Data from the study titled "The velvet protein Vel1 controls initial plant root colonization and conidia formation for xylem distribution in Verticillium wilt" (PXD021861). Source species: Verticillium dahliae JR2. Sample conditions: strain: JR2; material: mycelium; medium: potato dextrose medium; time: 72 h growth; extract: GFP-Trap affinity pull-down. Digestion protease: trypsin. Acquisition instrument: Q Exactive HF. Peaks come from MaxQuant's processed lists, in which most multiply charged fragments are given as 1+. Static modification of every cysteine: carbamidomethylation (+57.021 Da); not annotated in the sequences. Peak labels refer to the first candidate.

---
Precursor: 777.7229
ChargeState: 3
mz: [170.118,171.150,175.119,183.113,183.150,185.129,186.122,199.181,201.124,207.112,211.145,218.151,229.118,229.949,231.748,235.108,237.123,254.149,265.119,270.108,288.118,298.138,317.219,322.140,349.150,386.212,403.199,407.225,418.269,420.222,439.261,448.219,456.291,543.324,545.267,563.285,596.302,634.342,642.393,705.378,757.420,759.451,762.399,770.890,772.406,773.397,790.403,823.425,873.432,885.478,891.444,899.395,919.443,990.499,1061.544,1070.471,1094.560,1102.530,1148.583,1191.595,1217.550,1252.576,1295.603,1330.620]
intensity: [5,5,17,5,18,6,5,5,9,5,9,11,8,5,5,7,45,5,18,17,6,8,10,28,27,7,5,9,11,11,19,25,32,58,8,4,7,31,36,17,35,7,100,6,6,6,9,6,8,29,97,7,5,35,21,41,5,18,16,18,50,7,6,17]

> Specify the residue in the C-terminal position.
Lysine, K.

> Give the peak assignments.
y2 +AK (218.15), y3 +V (317.22), y4 +T (418.27), y6 +SE (634.34), y7 +A (705.38), y8 +G (762.40), y9 +E (891.44), y11 +AV (1061.54), y12 +S (1148.58), b2 +TY (265.12), b3 +G (322.14), b6 +IGA (563.29), b11 (1070.47), y2-17 (201.12), y9-18 (873.43), b6-18 (545.27), b13-18 (1252.58), a2 (237.12), int DL (229.12), int TAD-18 (270.11), int TAD (288.12), int GAGY (349.15)

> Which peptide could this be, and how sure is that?
TYGIGAGYTADLSAVEGASETVAK [90%]

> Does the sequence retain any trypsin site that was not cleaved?
No, none.